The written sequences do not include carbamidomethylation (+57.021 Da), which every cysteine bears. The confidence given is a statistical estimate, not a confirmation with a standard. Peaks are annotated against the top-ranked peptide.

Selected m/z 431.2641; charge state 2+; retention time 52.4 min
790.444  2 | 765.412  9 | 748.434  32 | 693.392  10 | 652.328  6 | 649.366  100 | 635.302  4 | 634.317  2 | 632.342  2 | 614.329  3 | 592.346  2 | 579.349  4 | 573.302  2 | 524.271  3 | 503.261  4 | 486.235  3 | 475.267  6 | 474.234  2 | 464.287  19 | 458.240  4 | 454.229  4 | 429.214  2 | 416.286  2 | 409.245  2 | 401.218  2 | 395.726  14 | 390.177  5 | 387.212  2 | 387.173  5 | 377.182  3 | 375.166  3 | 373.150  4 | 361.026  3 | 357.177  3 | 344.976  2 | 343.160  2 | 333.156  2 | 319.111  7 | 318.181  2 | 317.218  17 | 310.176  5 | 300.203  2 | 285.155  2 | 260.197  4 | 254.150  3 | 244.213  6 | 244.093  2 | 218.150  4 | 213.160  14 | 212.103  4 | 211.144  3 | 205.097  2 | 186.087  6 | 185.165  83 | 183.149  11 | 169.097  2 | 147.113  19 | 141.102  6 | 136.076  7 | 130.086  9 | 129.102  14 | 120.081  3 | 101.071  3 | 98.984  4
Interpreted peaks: 147.113 -> y1 | 260.197 -> y2 | 317.218 -> y3 | 464.287 -> y4 | 592.346 -> y5 | 649.366 -> y6 | 748.434 -> y7 | 213.160 -> b2 | 129.102 -> y1-H2O | 130.086 -> y1-NH3 | 632.342 -> y6-NH3 | 185.165 -> a2 | 186.087 -> int(GQ) | 205.097 -> int(FG) | 285.155 -> int(VGQ) | 318.181 -> int(FGL) | 333.156 -> int(GQF) | 390.177 -> int(GQFG) | 101.071 -> imm(Q) | 120.081 -> imm(F)
Match: LVGQFGLK
Conf.: near certain, 99%
Matched intensity: 65% | Measured neutral mass: 860.514 Da | Stretches of unproven order: none

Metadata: Species: Entamoeba histolytica HM-1:IMSS. The study asks which proteins bind the Rho small GTPase EhRacM, a negative regulator of macropinocytosis in Entamoeba histolytica. HA-tagged EhRacM and an empty HA vector (mock) were expressed in trophozoites, crosslinked, and immunoprecipitated with anti-HA. Three independent co-IP pairs were analysed by shotgun proteomics. Recorded for this sample: strain: HM-1:IMSS; material: trophozoites; genotype: empty vector (pEhEx-HA mock); treatment: DSP crosslinking; medium: BIS medium; extract: anti-HA co-immunoprecipitation eluate. The protease used was trypsin. MS used: Orbitrap Fusion Lumos.